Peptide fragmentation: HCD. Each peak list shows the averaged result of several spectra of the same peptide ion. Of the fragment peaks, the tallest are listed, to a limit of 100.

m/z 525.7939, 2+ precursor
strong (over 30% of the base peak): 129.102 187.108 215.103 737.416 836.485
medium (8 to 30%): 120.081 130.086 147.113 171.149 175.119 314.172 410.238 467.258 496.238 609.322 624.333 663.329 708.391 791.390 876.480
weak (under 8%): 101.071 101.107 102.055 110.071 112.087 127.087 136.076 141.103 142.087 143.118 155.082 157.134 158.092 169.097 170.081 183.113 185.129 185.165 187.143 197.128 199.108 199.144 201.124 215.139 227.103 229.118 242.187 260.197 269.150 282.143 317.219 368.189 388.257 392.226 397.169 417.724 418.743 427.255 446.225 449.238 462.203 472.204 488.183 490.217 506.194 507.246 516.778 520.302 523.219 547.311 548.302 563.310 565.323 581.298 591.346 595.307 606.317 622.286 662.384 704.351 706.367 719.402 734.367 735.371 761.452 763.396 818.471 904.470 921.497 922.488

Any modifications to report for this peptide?
Yes, record a sodium ion in place of a proton on D6.

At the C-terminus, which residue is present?
Lysine, written K.

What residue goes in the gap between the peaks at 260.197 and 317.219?
The gap is 57.022, which matches glycine (G), residue mass 57.021.

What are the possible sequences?
DVVLVDAGLK plus a sodium ion in place of a proton (+21.982 Da), site not determined - 0.99

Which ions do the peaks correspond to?
Imm-K 101.107 | y1-18 129.102 | y1-17 130.086 | y1 147.113 | internal-VV-28 171.149 | a2 187.108 | internal-VV 199.144 | b2 215.103 | y2-18 242.187 | y2 260.197 | b3 314.172 | y3 317.219 | y4 388.257 | y8-17^2+ 410.238 | y8^2+ 418.743 | b4 427.255 | internal-VLVD(+21.98) 449.238 | y6-18 606.317 | y6 624.333 | b6 663.329 | a7 706.367 | y7-18 719.402 | b7 734.367 | y7 737.416 | a8 763.396 | b8 791.390 | y8-18 818.471 | y8 836.485 | a9 876.480 | b9 904.470

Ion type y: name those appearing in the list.
y1, y2, y3, y4, y6, y7 and y8.